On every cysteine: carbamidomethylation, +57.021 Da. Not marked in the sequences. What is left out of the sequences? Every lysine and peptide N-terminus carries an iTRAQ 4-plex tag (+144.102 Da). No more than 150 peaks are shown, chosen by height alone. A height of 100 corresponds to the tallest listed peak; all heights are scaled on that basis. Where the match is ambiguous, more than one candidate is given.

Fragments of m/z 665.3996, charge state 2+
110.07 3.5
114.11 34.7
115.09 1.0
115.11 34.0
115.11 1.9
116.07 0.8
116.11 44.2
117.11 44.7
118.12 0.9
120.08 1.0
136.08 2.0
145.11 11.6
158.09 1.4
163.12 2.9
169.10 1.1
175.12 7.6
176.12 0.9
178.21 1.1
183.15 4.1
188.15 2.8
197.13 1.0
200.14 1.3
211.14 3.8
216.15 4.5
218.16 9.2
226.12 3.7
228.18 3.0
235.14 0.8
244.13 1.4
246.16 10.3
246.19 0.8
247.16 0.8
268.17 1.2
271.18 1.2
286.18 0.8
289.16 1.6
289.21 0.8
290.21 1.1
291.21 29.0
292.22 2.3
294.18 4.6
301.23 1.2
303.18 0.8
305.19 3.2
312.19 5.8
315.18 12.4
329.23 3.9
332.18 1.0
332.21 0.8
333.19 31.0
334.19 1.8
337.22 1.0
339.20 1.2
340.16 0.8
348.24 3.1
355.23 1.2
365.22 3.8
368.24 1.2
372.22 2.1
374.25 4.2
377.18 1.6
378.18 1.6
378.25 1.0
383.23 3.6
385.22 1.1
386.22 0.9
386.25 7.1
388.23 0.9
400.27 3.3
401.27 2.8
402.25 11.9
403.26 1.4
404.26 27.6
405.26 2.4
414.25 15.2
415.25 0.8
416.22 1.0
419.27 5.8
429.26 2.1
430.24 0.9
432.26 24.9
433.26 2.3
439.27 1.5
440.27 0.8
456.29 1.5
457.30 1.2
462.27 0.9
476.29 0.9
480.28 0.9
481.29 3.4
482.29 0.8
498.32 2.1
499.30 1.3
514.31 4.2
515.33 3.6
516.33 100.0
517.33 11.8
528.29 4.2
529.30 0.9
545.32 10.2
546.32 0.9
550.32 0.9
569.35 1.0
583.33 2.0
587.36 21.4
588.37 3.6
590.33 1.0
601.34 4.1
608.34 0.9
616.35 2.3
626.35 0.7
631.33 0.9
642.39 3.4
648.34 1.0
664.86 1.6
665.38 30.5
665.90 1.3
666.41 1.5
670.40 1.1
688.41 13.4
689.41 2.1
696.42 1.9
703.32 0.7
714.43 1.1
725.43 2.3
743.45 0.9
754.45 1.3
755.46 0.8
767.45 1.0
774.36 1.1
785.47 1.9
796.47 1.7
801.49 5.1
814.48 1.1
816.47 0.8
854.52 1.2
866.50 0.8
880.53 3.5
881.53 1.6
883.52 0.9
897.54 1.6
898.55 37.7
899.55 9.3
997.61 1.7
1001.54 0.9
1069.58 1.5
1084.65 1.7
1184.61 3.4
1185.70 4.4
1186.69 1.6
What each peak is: {"291.21": "y1 +K", "419.27": "y2 +Q", "516.33": "y3 +P", "587.36": "y4 +A", "688.41": "y5 +T", "801.49": "y6 +L", "898.55": "y7 +P", "997.61": "y8 +V", "1084.65": "y9 +S", "246.16": "b1 +T", "333.19": "b2 +S", "432.26": "b3 +V", "529.30": "b4 +P", "642.39": "b5 +L", "743.45": "b6 +T", "814.48": "b7 +A", "401.27": "y2-H2O", "402.25": "y2-NH3", "498.32": "y3-H2O", "499.30": "y3-NH3", "569.35": "y4-H2O", "670.40": "y5-H2O", "880.53": "y7-H2O", "315.18": "b2-H2O", "414.25": "b3-H2O", "725.43": "b6-H2O", "796.47": "b7-H2O", "218.16": "a1", "305.19": "a2", "404.26": "a3", "169.10": "int(AP)", "183.15": "int(PL-CO)", "197.13": "int(VP)", "211.14": "int(PL)", "226.12": "int(PQ)", "268.17": "int(LTA-H2O)", "286.18": "int(LTA)", "294.18": "int(PLT-H2O)", "312.19": "int(PLT)", "383.23": "int(PLTA)", "480.28": "int(PLTAP)", "608.34": "int(PLTAPQ)", "145.11": "cleaved tag", "114.11": "tag reporter", "115.11": "tag reporter", "115.11": "tag reporter", "116.11": "tag reporter", "117.11": "tag reporter", "118.12": "tag reporter M+1", "247.16": "b1 M+1", "292.22": "y1 M+1", "334.19": "b2 M+1", "405.26": "a3 M+1", "415.25": "b3-H2O M+1", "433.26": "b3 M+1", "517.33": "y3 M+1", "588.37": "y4 M+1", "689.41": "y5 M+1", "899.55": "y7 M+1"}
Likeliest peptide: TSVPLTAPQK - 99%
Monoisotopic mass: 1328.7907 Da
Error: -4.6 ppm
Bonds covered: 9 of 9
Neutral mass: 1328.785 Da
Residues the ladder does not order: none

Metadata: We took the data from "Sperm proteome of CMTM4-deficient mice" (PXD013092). Sample species: Mus musculus. The sample: material: sperm; itraq mix: Cmtm4 knockout and wild type. Cleavage enzyme: trypsin. Instrument used: Q Exactive.